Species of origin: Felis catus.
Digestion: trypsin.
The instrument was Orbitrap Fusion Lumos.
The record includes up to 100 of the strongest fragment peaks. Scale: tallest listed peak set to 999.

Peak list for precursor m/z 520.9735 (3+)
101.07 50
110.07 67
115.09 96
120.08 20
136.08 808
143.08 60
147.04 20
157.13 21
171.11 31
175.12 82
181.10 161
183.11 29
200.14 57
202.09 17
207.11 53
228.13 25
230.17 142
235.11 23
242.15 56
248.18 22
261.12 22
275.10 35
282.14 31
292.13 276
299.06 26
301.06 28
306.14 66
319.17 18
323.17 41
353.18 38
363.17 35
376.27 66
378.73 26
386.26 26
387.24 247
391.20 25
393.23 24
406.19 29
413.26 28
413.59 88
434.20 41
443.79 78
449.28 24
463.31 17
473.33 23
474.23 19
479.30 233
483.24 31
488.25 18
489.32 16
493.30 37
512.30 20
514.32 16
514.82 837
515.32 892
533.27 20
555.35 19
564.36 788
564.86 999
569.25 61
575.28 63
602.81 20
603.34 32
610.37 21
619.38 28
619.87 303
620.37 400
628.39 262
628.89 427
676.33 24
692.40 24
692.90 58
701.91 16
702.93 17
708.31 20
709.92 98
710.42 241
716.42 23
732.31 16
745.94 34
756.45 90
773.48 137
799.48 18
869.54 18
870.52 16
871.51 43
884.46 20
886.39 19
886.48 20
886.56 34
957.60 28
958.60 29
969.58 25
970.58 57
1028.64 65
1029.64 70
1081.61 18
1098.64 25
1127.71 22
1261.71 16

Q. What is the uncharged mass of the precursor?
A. 1559.899 Da, the result of (m/z minus 1.00728) times 3.

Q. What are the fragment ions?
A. y1 175.12 | y3 319.17 | y5 773.48 | y5++ 387.24 | y6 886.56 | y6++ 443.79 | y7 957.60 | y7++ 479.30 | y8 1028.64 | y8++ 514.82 | y9 1127.71 | y9++ 564.36 | y10++ 628.39 | y11++ 709.92 | b2 143.08 | b3 306.14 | b4 434.20 | b5 533.27 | y5-NH3 756.45 | y5-NH3++ 378.73 | y6-NH3 869.54 | y9-H2O++ 555.35 | y10-H2O++ 619.38 | y10-NH3++ 619.87 | a2 115.09 | int. VA 171.11 | int. QV-CO 200.14 | int. AY-CO 207.11 | int. QV 228.13 | int. AY 235.11 | int. VAA 242.15 | int. YQ 292.13 | int. AYQ 363.17 | int. YQV 391.20 | immonium Q 101.07 | immonium Y 136.08 | cleaved tag 230.17 | y8++ isotope 515.32 | y9++ isotope 564.86 | y10-NH3++ isotope 620.37 | y7 isotope 958.60 | y8 isotope 1029.64

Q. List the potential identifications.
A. AAYQVAALPK[+229.1629]GSR
Reliability: 0.99